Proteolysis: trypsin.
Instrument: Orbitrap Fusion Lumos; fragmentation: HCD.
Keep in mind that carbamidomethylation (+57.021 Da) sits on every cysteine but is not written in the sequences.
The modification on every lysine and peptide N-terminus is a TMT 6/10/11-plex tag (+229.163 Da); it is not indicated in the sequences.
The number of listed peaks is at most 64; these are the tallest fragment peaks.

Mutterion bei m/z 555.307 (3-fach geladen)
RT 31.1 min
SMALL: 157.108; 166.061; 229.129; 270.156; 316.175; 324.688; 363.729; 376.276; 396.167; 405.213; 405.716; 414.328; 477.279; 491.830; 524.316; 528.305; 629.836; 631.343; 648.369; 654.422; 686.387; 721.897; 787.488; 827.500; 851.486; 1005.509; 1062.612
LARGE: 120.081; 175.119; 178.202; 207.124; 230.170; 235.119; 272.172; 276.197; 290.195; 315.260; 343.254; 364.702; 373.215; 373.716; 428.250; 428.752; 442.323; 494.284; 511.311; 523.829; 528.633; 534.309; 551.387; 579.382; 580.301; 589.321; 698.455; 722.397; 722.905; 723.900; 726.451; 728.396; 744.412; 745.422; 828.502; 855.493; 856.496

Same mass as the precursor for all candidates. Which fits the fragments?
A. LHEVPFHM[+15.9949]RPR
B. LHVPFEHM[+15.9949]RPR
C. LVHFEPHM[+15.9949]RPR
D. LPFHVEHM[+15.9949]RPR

Pick C, LVHFEPHM[+15.9949]RPR.

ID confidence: firm, 99%
Ions assigned:
120.081: immonium F
157.108: y1-H2O
175.119: y1
230.170: cleaved tag
272.172: y2
290.195: b3++
315.260: a1
343.254: b1
363.729: b4++
373.215: y6-CH4SO++
405.213: y6++
414.328: a2
428.250: b5++
442.323: b2
511.311: y4-CH4SO
551.387: a3
579.382: b3
648.369: y5-CH4SO
698.455: a4
726.451: b4
745.422: y6-CH4SO
827.500: a5
855.493: b5
856.496: b5 iso1